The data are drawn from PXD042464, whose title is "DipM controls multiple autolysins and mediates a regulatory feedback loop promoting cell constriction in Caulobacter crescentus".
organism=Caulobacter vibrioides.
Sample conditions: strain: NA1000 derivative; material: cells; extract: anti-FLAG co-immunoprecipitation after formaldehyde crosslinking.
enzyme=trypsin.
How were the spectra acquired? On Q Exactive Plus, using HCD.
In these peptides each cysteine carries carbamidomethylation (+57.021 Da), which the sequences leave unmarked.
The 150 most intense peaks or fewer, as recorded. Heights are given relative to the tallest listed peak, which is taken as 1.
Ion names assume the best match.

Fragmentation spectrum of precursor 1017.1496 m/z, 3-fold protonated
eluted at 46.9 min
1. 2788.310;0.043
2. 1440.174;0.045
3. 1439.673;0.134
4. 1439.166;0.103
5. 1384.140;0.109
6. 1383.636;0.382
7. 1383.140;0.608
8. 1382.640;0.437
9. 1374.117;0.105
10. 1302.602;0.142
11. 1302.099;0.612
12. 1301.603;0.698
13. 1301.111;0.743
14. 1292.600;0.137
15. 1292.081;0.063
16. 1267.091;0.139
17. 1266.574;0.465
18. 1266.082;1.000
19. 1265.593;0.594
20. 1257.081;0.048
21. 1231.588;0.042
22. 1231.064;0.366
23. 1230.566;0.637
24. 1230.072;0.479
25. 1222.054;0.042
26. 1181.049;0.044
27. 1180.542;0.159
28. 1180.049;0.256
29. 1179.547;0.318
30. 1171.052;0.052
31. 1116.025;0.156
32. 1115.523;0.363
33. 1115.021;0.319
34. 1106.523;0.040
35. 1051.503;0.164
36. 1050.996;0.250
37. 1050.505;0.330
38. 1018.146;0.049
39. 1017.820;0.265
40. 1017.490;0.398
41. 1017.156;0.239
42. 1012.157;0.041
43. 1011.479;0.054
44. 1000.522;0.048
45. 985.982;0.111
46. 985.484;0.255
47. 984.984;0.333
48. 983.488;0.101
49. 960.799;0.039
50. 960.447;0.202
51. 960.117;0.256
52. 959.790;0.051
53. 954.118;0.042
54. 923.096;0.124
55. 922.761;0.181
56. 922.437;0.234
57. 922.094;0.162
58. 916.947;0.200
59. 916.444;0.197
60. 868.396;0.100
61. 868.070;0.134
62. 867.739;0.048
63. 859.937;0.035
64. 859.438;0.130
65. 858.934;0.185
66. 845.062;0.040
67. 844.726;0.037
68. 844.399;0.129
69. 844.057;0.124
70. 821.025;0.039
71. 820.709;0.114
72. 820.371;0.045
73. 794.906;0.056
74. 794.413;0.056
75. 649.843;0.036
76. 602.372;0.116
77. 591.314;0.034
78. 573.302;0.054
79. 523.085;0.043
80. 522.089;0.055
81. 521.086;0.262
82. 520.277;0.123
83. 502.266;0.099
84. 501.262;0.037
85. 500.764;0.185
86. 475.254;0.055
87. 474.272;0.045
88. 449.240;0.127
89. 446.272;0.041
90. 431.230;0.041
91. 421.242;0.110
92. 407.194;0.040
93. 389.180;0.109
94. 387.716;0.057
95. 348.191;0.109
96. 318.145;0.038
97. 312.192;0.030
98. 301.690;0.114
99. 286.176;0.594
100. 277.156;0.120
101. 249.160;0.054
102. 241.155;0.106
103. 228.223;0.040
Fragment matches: 1301.111 y24++ | 1301.603 y24++ isotope | 1230.566 y22++ isotope | 1302.099 y24++ 2nd isotope | 1383.140 y25++ isotope | 286.176 b3 | 1265.593 y23++ | 1230.072 y22++ | 1382.640 y25++ | 1017.490 parent+++ isotope | 1383.636 y25++ 2nd isotope | 1231.064 y22++ 2nd isotope | 1115.523 y20++ isotope | 984.984 y18++ | 1050.505 y19++ | 1115.021 y20++ | 1179.547 y21++ | 1017.820 parent+++ 2nd isotope | 1180.049 y21++ isotope | 985.484 y18++ isotope | 1017.156 parent+++ | 916.947 y17++ isotope | 916.444 y17++ | 500.764 y9++ | 858.934 y16++ | 922.094 y25+++ | 1180.542 y21++ 2nd isotope | 1116.025 y20++ 2nd isotope | 1302.602 y24++ 3rd isotope | 1292.600 y24-NH3++ | 1439.673 y26++ isotope | 859.438 y16++ isotope | 449.240 b4 | 520.277 b5 | 277.156 int. LY | 602.372 y5 | 301.690 y5++ | 985.982 y18++ 2nd isotope | 421.242 a4 | 348.191 int. ALY | 1384.140 y25++ 3rd isotope | 1374.117 y25-NH3++ | 1439.166 y26++ | 983.488 y9-NH3 | 502.266 b5-H2O | 1292.081 y24-H2O++ | 387.716 y7++ | 794.413 y15++ | 573.302 b6-H2O | 249.160 int. LY-CO | 1011.479 parent-NH3+++ | 1171.052 y21-NH3++ | 959.790 y26+++ | 1018.146 parent+++ 3rd isotope | 1000.522 y9 | 1257.081 y23-NH3++ | 1440.174 y26++ 2nd isotope | 1181.049 y21++ 3rd isotope | 446.272 y4 | 431.230 b4-H2O | 407.194 int. YAAT | 1106.523 y20-NH3++ | 501.262 y9++ isotope | 649.843 y12++ | 859.937 y16++ 2nd isotope | 591.314 b6
Best hit: TALYAATEEMHDEAAFNALPEGDRLSAR
Certainty: 0.99
Lower-ranked matches: none in contention
PTMs: none
Chemical formula: C130H201N37O46S
Calculated mass: 3048.4247 Da
Error: +0.7 ppm
Matched intensity: 73%
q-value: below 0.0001
Protein match: Proline--tRNA ligase (proS, B8GWT1)
Neutral mass: 3048.427 Da
Order not shown by the fragments: T1-A2, A14-F16, N17-L19, P20-E21, G22-D23, L25-R28